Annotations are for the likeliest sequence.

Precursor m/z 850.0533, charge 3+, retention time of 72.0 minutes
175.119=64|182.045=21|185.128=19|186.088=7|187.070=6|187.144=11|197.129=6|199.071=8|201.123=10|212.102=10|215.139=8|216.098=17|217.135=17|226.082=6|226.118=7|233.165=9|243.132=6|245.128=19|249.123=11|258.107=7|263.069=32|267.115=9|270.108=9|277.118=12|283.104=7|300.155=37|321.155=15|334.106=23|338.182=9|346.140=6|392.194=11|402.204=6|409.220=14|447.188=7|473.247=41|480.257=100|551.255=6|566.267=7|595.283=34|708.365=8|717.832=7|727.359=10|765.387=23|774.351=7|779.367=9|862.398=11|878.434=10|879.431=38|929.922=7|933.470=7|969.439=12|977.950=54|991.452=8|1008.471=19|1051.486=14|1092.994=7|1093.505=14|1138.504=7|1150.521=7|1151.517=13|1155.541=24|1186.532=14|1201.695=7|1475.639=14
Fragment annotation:
175.119	y1 +R
338.182	y2 +Y
409.220	y3 +A
480.257	y4 +A
595.283	y5 +D
708.365	y6 +I
765.387	y7 +G
879.431	y8 +N
1008.471	y9 +E
1155.541	y10 +F
977.950	y17^2+
1051.486	y18^2+ +F
185.128	b2 +IA
300.155	b3 +D
447.188	b4 +M[Oxidation]
321.155	y2-17
392.194	y3-17
862.398	y8-17
991.452	y9-17
969.439	y17-17^2+
187.070	internal-AD
201.123	internal-TV
217.135	internal-FP-28
245.128	internal-FP
249.123	internal-FE-28
258.107	internal-DAA
263.069	internal-DM[Oxidation]
277.118	internal-FE
334.106	internal-ADM[Oxidation]
Candidate: IADM[Oxidation]FPFFEGTVFENGIDAAYR with a sodium ion in place of a proton (+21.982 Da) (unlocalised) [0.90]

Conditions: The protease used was trypsin. Spectra were acquired by HCD fragmentation.